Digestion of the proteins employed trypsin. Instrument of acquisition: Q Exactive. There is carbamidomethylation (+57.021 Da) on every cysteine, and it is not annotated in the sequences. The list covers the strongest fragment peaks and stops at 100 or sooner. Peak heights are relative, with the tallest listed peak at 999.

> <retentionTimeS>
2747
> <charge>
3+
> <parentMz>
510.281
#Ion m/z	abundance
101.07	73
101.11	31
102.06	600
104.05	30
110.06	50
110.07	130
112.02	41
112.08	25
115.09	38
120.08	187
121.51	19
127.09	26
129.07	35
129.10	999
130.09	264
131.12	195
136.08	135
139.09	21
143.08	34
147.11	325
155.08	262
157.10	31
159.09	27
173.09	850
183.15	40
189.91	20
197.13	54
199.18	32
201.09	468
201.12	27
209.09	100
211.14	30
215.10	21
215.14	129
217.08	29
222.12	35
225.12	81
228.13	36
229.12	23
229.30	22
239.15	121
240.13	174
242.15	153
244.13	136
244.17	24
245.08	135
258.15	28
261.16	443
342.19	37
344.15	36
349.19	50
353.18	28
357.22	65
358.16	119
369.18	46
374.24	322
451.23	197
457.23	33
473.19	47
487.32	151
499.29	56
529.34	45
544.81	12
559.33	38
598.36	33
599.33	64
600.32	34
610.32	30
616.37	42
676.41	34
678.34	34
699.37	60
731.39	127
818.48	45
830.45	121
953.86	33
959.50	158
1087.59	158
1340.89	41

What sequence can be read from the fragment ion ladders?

The neutral mass of the precursor (m/z 510.281, 3+) is 1527.821 Da.

y series, C-terminal residue first, counted from water plus a proton (19.018):
y1 147.11: +128.09 = K
y2 261.16: +114.05 = N
y3 374.24: +113.08 = L/I
y4 487.32: +113.08 = L/I
y5 616.37: +129.05 = E
y6 731.39: +115.02 = D
y7 830.45: +99.06 = V
y8 959.50: +129.05 = E
y9 1087.59: +128.09 = K
MH+ exceeds the last y ion by 441.24, corresponding to a gap (residues unknown)

b ladder (N-terminus first), start = proton (1.007):
b2 201.09: +200.08 = a mass that would fit A + E
b 699.37: +498.28 = a gap (residues unknown)

From b 201.09, y 1087.59 and the neutral mass: 241.16 = a mass that would fit L/I + Q

Sequence with mass gaps: (200.08 Da)(241.16 Da)KEVDELLNK. Leu and Ile weigh the same, so both are written L.

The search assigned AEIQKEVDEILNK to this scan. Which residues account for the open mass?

- AE: calculated 200.080, observed 200.08
- IQ: calculated 241.143, observed 241.16
Calculated mass 1527.814 Da; observed 1527.821 Da.

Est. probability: 0.99
Annotation:
- y1-H2O, 129.10
- a2, 173.09
- imm. E, 102.06
- b2, 201.09
- y2, 261.16
- y1, 147.11
- y3, 374.24
- y1-NH3, 130.09
- internal KE-H2O, 240.13
- y9, 1087.59
- y8, 959.50
- internal IQ, 242.15
- y4, 487.32
- y2-NH3, 244.13
- internal DE, 245.08
- y6, 731.39
- y7, 830.45
- internal DEI, 358.16
- imm. Q, 101.07
- y3-NH3, 357.22
- y10-H2O(2+), 599.33
- b6, 699.37
- internal EIQK, 499.29
- internal EVDE, 473.19
- y5, 616.37
- internal LN, 228.13
- internal EVD, 344.15
- y5-H2O, 598.36
- b8(2+), 457.23
- imm. K, 101.11
- internal DE-CO, 217.08
- internal KE, 258.15
- internal EV-CO, 201.12
- y4(2+), 244.17
- internal EV, 229.12
- internal VD, 215.10